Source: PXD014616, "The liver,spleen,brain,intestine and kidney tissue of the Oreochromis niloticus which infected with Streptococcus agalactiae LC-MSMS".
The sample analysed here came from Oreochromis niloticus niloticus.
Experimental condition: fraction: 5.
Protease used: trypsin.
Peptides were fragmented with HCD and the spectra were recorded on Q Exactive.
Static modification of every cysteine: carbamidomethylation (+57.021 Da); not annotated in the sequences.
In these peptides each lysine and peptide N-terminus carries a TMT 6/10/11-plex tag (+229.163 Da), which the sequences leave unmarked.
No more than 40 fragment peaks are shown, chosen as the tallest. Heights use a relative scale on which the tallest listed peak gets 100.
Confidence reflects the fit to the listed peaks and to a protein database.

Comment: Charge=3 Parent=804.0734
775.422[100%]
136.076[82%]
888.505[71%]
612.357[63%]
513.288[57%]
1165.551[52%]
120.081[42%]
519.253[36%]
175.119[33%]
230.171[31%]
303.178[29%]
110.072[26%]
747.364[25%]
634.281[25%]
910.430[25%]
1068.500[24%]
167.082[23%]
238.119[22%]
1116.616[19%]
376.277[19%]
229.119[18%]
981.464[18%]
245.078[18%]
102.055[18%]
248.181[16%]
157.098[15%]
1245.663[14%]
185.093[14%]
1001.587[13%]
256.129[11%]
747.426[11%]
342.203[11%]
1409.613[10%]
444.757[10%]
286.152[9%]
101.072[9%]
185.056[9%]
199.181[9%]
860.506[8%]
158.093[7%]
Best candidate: PADVYLIDEPSAYLDSEQR
Confidence in the match: almost certain, 99%
Modified residues: only the fixed ones
Calculated monoisotopic mass: 2409.1903 Da
Precursor error: +3.4 ppm
Explained intensity: 88%
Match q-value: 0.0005
Precursor neutral mass: 2409.198 Da
Stretches of unproven order: P1-D3, S16-E17
Peak annotations: 101.07 immonium Q; 102.06 immonium E; 136.08 immonium Y; 157.10 int(PS-28); 158.09 y1-17; 167.08 int(PS-18); 175.12 y1; 185.09 int(PS); 229.12 int(ID); 230.17 intact tag; 238.12 int(PSA-18); 245.08 int(DE); 256.13 int(PSA); 286.15 y2-17; 303.18 y2; 342.20 int(LID); 513.29 b3; 519.25 y4; 612.36 b4; 634.28 y5; 747.36 y6; 747.43 a5; 775.42 b5; 860.51 a6; 888.51 b6; 910.43 y7; 981.46 y8; 1001.59 b7; 1068.50 y9; 1116.62 b8; 1165.55 y10; 1245.66 b9; 1409.61 y12